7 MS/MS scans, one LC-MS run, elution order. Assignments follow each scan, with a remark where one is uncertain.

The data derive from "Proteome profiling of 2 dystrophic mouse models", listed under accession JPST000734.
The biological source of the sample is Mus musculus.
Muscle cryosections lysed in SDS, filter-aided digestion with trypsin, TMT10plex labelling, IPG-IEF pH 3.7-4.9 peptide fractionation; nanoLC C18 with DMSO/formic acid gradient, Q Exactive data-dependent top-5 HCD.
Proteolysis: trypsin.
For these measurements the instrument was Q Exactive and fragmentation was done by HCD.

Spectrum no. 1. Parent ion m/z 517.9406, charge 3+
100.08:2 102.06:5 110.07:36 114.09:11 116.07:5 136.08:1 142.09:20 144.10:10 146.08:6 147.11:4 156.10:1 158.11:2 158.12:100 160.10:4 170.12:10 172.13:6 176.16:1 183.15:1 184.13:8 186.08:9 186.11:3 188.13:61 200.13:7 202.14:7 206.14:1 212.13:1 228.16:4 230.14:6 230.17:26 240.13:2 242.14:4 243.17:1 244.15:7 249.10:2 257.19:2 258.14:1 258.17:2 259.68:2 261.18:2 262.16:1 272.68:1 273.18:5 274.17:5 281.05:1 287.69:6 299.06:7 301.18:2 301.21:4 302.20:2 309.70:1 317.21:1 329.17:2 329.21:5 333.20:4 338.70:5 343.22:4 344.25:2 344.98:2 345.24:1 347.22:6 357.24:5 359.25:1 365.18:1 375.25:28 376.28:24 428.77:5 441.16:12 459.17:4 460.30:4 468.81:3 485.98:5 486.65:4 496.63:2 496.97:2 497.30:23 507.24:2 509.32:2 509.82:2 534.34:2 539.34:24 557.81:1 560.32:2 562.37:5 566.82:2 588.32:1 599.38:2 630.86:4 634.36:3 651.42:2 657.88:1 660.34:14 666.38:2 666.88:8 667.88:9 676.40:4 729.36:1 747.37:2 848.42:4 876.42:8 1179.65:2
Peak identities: y1 376.28 | y2 539.34 | y3 676.40 | y3++ 338.70 | b1 317.21 | b3 660.34 | b4 747.37 | b5 876.42 | b6++ 507.24 | y1-NH3 359.25 | b4-H2O 729.36 | b4-H2O++ 365.18 | a5 848.42 | immonium E 102.06 | immonium H 110.07 | immonium Y 136.08 | intact tag 230.17
Suggested sequence: [+229.1629]-SK[+100.0160]DSEHYK[+229.1629] - probable
Theoretical neutral mass: 1550.7982 Da
Order taken from the database: K2-D3

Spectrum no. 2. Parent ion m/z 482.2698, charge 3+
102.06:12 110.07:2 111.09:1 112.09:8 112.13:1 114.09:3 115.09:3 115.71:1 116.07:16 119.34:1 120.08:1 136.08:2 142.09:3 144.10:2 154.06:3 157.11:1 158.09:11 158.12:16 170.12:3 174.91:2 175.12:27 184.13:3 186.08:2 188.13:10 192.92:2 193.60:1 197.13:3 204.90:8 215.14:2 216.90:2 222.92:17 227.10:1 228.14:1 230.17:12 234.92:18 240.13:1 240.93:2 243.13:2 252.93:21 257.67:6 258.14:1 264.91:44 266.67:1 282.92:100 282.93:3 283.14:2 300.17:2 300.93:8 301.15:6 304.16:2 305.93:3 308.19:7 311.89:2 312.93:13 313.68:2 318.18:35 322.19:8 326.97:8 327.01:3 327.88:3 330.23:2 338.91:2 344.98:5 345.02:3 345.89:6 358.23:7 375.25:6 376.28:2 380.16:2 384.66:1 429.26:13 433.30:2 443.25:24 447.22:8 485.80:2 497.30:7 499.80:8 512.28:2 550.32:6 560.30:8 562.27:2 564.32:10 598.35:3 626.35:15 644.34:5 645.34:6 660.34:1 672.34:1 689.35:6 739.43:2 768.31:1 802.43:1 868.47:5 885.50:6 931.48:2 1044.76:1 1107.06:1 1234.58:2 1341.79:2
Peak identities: y1 175.12 | y2 318.18 | y3 447.22 | y4 560.30 | y5 689.35 | y6 802.43 | y7 931.48 | b1 358.23 | b2++ 257.67 | b3++ 322.19 | b5 885.50 | b5++ 443.25 | b6++ 499.80 | b7++ 564.32 | y1-H2O 157.11 | y1-NH3 158.09 | y2-H2O 300.17 | y2-NH3 301.15 | b2-NH3 497.30 | b3-NH3 626.35 | b3-NH3++ 313.68 | b4-NH3 739.43 | b5-NH3 868.47 | a1 330.23 | immonium E 102.06 | immonium R-NH3 112.09 | intact tag 230.17
Suggested sequence: [+229.1629]-QRELEIEE[+14.0157]R - probable
Theoretical neutral mass: 1443.7884 Da
Order taken from the database: none

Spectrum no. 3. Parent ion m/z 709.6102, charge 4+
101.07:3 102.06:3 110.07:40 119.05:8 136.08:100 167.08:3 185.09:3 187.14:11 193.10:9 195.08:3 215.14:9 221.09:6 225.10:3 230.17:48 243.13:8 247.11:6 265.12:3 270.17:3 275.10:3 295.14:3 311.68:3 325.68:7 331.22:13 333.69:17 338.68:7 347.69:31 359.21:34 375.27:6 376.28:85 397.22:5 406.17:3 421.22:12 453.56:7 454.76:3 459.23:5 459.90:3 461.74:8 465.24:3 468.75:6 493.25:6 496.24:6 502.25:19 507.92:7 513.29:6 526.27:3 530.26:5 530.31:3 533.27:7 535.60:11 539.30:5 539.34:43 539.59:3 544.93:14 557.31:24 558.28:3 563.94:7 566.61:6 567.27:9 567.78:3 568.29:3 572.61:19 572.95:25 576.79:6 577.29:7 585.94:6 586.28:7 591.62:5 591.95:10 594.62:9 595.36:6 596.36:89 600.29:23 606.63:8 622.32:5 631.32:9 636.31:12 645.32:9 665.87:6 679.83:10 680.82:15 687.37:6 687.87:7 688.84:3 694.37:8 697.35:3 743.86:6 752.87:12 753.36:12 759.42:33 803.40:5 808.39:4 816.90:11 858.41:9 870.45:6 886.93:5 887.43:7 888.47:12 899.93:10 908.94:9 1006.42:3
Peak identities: y1 376.28 | y2 539.34 | y2++ 270.17 | y3 596.36 | y4 759.42 | y5 888.47 | b1 359.21 | b3 557.31 | b4 694.37 | b4++ 347.69 | b5++ 397.22 | b6++ 461.74 | b7++ 533.27 | b8++ 576.79 | b9++ 645.32 | b10++ 688.84 | b11++ 752.87 | b11+++ 502.25 | b12++ 816.90 | b12+++ 544.93 | y5-H2O 870.45 | b3-H2O 539.30 | b4-H2O++ 338.68 | b8-H2O++ 567.78 | b9-H2O++ 636.31 | b10-H2O++ 679.83 | b11-H2O++ 743.86 | b12-NH3++ 808.39 | b13-H2O++ 858.41 | b14-H2O++ 908.94 | a1 331.22 | int TL-CO 187.14 | int YG-CO 193.10 | int TL 215.14 | int YG 221.09 | int SH 225.10 | int LE 243.13 | immonium Q 101.07 | immonium E 102.06 | immonium H 110.07 | immonium Y 136.08 | intact tag 230.17 | b8-H2O++ M+1 568.29 | b8++ M+1 577.29 | b11++ M+1 753.36
Suggested sequence: [+229.1629]-EPTHVEE[+14.0157]SHSQQTTLEYGYK[+229.1629] - uncertain; or [+229.1629]-EPTHVE[+14.0157]ESHSQQTTLEYGYK[+229.1629] - uncertain
These differ only in where the modification sits.

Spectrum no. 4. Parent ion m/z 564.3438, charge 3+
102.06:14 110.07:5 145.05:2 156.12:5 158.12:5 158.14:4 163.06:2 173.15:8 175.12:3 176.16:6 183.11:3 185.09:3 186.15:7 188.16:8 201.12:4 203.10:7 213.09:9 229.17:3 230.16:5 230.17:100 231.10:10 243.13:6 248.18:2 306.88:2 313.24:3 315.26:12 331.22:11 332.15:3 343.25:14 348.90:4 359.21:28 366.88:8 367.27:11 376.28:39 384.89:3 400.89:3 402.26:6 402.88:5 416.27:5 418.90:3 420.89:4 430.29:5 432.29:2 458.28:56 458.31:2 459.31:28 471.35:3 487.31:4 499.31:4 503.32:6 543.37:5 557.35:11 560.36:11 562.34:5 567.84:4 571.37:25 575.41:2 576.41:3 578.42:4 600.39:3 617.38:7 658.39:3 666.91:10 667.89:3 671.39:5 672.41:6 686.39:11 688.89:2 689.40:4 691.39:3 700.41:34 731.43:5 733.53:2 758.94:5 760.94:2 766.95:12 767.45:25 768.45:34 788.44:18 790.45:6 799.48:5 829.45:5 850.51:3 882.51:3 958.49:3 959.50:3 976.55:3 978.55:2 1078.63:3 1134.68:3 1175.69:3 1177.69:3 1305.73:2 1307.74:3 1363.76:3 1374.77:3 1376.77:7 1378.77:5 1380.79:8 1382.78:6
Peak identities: y1 376.28 | y2 733.53 | y2++ 367.27 | y4++ 503.32 | y5 1134.68 | y5++ 567.84 | y6++ 617.38 | y7++ 666.91 | b1 359.21 | b2 458.28 | b3 557.35 | b4 686.39 | b5 829.45 | b6 958.49 | a1 331.22 | a2 430.29 | immonium E 102.06 | intact tag 230.17 | b6 M+1 959.50
Suggested sequence: [+229.1629]-EVVEE[+14.0157]EK[+229.1629]K[+229.1629] - favoured; or [+229.1629]-EVVE[+14.0157]EEK[+229.1629]K[+229.1629] - outside chance
These differ only in where the modification sits.

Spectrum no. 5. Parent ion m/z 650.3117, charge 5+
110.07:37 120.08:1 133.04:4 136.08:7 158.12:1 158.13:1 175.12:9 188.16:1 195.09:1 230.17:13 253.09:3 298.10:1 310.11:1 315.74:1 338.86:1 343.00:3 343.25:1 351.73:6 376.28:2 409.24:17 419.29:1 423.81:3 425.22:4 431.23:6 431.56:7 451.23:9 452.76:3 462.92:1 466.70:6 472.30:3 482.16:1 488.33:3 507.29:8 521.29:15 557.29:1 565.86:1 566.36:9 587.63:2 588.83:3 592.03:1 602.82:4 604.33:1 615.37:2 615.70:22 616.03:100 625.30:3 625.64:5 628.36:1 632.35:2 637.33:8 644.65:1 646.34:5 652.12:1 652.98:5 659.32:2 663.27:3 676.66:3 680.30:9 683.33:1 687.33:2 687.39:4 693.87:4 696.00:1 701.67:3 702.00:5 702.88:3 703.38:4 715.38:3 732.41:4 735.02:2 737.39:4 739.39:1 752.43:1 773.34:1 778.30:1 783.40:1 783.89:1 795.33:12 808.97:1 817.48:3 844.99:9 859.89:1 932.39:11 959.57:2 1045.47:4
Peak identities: y1 175.12 | y3 451.23 | y5 680.30 | y6 795.33 | y7 932.39 | y7++ 466.70 | y8 1045.47 | y12++ 687.33 | y14++ 773.34 | b2++ 351.73 | b3 817.48 | b3++ 409.24 | b4++ 452.76 | b5++ 521.29 | b6++ 602.82 | b7++ 646.34 | b7+++ 431.23 | b8++ 702.88 | b12+++ 625.30 | b15+++ 701.67 | y5-NH3 663.27 | y6-NH3 778.30 | b7-H2O++ 637.33 | b8-H2O++ 693.87 | int HG 195.09 | int HD 253.09 | int C[+57.0215]H 298.10 | int HGD 310.11 | int HDND 482.16 | immonium H 110.07 | immonium F 120.08 | immonium C(cam) 133.04 | immonium Y 136.08 | intact tag 230.17 | b7+++ M+1 431.56 | b12+++ M+1 625.64 | b15+++ M+1 702.00 | b8++ M+1 703.38
Suggested sequence: [+229.1629]-K[+229.1629]DDSHYSLC[+57.0215]HGDTAGVIHDNDFER isolated at M+1 - secure
Theoretical neutral mass: 3245.5202 Da
Order taken from the database: K1-D2, C9-H10, G11-D12, T13-G15, N20-D21, F22-E23

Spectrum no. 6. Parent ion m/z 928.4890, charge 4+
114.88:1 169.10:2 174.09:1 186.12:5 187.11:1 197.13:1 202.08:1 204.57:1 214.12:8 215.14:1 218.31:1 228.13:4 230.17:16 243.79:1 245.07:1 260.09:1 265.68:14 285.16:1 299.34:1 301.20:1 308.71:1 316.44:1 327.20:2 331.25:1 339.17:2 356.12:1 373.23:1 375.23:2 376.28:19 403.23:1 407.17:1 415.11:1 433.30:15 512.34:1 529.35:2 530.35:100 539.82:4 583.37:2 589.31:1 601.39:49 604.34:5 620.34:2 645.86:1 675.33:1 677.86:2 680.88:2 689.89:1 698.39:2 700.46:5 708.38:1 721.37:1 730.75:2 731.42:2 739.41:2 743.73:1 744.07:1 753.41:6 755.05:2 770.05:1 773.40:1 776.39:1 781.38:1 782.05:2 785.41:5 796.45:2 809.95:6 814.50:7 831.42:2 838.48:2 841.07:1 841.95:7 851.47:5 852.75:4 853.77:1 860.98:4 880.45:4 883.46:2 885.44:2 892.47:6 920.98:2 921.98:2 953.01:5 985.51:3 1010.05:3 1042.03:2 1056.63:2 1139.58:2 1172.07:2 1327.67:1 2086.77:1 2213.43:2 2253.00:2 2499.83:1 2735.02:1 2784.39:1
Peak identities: y1 376.28 | y2 433.30 | y3 530.35 | y3++ 265.68 | y4 601.39 | y4++ 301.20 | y5 700.46 | y6 814.50 | y8 1056.63 | b19+++ 852.75 | b21 2784.39 | y3-H2O 512.34 | y4-H2O 583.37 | b5-NH3++ 539.82 | b6-NH3++ 604.34 | int AP 169.10 | int NS-CO 174.09 | int VN-CO 186.12 | int LT-H2O 197.13 | int NS 202.08 | int VN 214.12 | int LT 215.14 | int IN 228.13 | int SGD 260.09 | int NVA 285.16 | int INV 327.20 | int HK[+229.1629]EE 753.41 | intact tag 230.17
Suggested sequence: [+229.1629]-KNHK[+229.1629]EEMSQLTGQNSGDVNVEINVAPGK[+229.1629] - probable; or K[+229.1629]NHK[+229.1629]EEMSQLTGQNSGDVNVEINVAPGK[+229.1629] - outside chance
These differ only in where the modification sits.
Theoretical neutral mass: 3709.9666 Da
Order taken from the database: K1-N19

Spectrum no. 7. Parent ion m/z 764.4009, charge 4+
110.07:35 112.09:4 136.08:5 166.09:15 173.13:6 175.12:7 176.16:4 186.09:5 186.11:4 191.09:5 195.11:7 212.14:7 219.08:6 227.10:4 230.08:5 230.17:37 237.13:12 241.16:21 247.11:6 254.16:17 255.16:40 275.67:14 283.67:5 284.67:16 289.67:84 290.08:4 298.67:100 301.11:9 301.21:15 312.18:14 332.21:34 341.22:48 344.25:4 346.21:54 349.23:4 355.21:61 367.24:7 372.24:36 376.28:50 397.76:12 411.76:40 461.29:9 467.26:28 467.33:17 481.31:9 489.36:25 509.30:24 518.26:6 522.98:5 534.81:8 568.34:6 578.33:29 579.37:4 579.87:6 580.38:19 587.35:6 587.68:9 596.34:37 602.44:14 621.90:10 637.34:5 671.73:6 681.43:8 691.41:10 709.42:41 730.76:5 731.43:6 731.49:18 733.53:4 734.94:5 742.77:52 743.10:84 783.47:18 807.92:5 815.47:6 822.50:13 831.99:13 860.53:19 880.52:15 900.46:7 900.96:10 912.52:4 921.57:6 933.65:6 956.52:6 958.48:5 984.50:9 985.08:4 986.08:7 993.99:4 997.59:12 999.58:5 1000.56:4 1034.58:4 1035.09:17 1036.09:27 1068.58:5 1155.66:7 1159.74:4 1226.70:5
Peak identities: y1 376.28 | y2 489.36 | y3 602.44 | y4 731.49 | y5 860.53 | y6 997.59 | y8 1155.66 | y9 1226.70 | y12++ 807.92 | y14++ 900.46 | b1 301.21 | b2 372.24 | b3 509.30 | b3++ 255.16 | b4 596.34 | b4++ 298.67 | b5 709.42 | b5++ 355.21 | b6 822.50 | b6++ 411.76 | b7 921.57 | b7++ 461.29 | b8++ 534.81 | b4-H2O++ 289.67 | b5-H2O 691.41 | b5-H2O++ 346.21 | a2 344.25 | a3 481.31 | a4 568.34 | a5 681.43 | int GQ 186.09 | int M[+15.9949]A-CO 191.09 | int M[+15.9949]A 219.08 | int VM[+15.9949] 247.11 | int C[+57.0215]E 290.08 | int N[+0.9840]GQ 301.11 | immonium H 110.07 | intact tag 230.17 | y14++ M+1 900.96
Suggested sequence: [+229.1629]-AAHSIIVM[+15.9949]AN[+0.9840]GQVC[+57.0215]EAGTHEELLK[+229.1629] isolated at M+1 - probable
Theoretical neutral mass: 3052.5727 Da
Order taken from the database: A9-N10, G11-Q12, V13-E15, G17-T18